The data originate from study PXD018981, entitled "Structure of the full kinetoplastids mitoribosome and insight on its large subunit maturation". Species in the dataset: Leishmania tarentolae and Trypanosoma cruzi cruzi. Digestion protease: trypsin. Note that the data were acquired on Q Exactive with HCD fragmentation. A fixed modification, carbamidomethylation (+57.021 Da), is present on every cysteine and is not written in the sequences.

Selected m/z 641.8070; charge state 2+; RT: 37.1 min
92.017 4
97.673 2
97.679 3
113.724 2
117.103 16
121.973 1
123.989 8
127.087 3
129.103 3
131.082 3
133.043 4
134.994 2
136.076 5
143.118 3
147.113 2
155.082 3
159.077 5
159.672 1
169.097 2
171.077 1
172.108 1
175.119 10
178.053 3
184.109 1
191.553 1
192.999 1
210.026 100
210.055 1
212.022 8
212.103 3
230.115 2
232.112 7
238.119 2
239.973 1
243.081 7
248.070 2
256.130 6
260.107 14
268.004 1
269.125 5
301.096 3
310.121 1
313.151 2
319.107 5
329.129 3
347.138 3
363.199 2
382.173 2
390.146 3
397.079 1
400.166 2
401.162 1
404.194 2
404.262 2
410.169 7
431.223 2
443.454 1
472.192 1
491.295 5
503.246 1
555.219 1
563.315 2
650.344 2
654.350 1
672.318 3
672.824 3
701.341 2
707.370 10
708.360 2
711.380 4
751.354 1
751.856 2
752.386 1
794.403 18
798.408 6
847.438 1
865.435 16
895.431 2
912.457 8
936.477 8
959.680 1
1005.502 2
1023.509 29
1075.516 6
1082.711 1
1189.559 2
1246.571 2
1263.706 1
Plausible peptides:
  VCSAASGSSLSTR	99%
Chemical formula: C49H87N17O21S | Theoretical neutral mass: 1281.5983 Da | Precursor mass error: +0.9 ppm | Intensity explained: 34% | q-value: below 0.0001 | Source protein: Uncharacterized protein (LtaPh_0304900, A0A640KCT2) | Organism: Leishmania tarentolae | Measured neutral mass: 1281.599 Da | Residues whose order the peaks leave open: V1-C2, S9-L10, S11-T12
What each peak is: imm C(cam) 133.043 | y1 175.119 | int SAA-H2O 212.103 | int SAA 230.115 | a2 232.112 | b2 260.107 | int CSA-H2O 301.096 | int CSA 319.107 | b3-H2O 329.129 | b3 347.138 | y3 363.199 | int CSAA 390.146 | b4-H2O 400.166 | y5 563.315 | y6 650.344 | y7 707.370 | y8 794.403 | y9 865.435 | y10 936.477 | y11-H2O 1005.502 | y11 1023.509